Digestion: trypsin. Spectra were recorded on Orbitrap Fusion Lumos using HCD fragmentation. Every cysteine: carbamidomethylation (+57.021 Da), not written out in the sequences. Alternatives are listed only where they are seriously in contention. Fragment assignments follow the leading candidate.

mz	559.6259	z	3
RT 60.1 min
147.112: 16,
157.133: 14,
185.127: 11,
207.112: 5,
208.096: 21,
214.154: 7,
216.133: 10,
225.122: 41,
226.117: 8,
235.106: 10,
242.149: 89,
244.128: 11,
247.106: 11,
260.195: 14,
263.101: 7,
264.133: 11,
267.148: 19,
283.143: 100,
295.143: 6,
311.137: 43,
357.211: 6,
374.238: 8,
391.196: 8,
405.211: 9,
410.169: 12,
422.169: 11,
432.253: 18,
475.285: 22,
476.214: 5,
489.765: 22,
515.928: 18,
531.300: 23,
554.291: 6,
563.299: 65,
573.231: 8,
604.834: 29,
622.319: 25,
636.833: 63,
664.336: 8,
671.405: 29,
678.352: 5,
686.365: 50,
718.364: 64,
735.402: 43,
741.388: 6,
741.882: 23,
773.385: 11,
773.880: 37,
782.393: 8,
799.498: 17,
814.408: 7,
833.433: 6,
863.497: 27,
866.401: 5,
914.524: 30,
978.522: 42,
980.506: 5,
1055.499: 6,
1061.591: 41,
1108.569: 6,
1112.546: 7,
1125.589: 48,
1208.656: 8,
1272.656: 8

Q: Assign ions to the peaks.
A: 147.112 is y1; 214.154 is a2; 216.133 is int DK-CO; 225.122 is b2-NH3; 235.106 is int FD-CO; 242.149 is b2; 244.128 is int DK; 260.195 is y2; 263.101 is int FD; 267.148 is int FF-CO; 283.143 is int YF-CO; 295.143 is int FF; 311.137 is int YF; 357.211 is y3-NH3; 374.238 is y3; 391.196 is int FDK; 405.211 is b3; 410.169 is int FFD; 432.253 is y7²⁺; 475.285 is y4; 476.214 is int LM[Oxidation]TN; 489.765 is y8²⁺; 531.300 is y9-CH4SO²⁺; 554.291 is y9-H2O²⁺; 563.299 is y9²⁺; 573.231 is int YFFD; 604.834 is y10-CH4SO²⁺; 622.319 is y5; 636.833 is y10²⁺; 671.405 is y6-CH4SO; 686.365 is y11-CH4SO²⁺; 718.364 is y11²⁺; 735.402 is y6; 773.385 is y12-H2O²⁺; 773.880 is y12-NH3²⁺; 782.393 is y12²⁺; 799.498 is y7-CH4SO; 863.497 is y7; 914.524 is y8-CH4SO; 978.522 is y8; 1061.591 is y9-CH4SO; 1108.569 is y9-NH3; 1125.589 is y9; 1208.656 is y10-CH4SO; 1272.656 is y10

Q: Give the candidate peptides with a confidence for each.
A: LQYFFDKLM[Oxidation]TNLK - 0.99

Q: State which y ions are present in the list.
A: y1, y2, y3, y4, y5, y6, y7, y8, y9, y10, y11 and y12.